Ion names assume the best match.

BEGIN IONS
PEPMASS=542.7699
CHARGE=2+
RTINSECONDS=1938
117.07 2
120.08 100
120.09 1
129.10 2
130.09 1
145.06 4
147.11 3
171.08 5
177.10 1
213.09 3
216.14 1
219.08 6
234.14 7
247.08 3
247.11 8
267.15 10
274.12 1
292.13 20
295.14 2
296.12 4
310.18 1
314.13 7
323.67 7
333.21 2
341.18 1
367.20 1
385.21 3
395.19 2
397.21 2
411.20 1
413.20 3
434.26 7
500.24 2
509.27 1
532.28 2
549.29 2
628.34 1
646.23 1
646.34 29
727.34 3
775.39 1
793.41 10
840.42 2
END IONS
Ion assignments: 117.07 -> a2 | 120.08 -> immonium F | 129.10 -> y1-H2O | 130.09 -> y1-NH3 | 145.06 -> b2 | 147.11 -> y1 | 213.09 -> int. PD | 216.14 -> y2-H2O | 234.14 -> y2 | 267.15 -> int. FF-CO | 274.12 -> b3-H2O | 292.13 -> b3 | 295.14 -> int. FF | 296.12 -> int. PDT-H2O | 314.13 -> int. PDT | 323.67 -> y6(2+) | 333.21 -> y3 | 397.21 -> y7(2+) | 413.20 -> int. PDTV | 434.26 -> y4 | 500.24 -> int. PDTVS | 549.29 -> y5 | 628.34 -> y6-H2O | 646.34 -> y6 | 775.39 -> y7-H2O | 793.41 -> y7
Suggested sequence: SGFFPDTVSK, confident, 99%
Calculated mass: 1083.5237 Da
Error: +1.4 ppm
Share of listed intensity explained: 84%
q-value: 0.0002
Order taken from the database: S1-G2

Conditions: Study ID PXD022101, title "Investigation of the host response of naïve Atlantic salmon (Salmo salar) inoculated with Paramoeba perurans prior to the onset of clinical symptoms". In terms of species, the sample is from Salmo salar. Conditions of this sample: material: blood serum. The proteins were cleaved with trypsin. The spectra come from Q Exactive, and fragmentation was by HCD.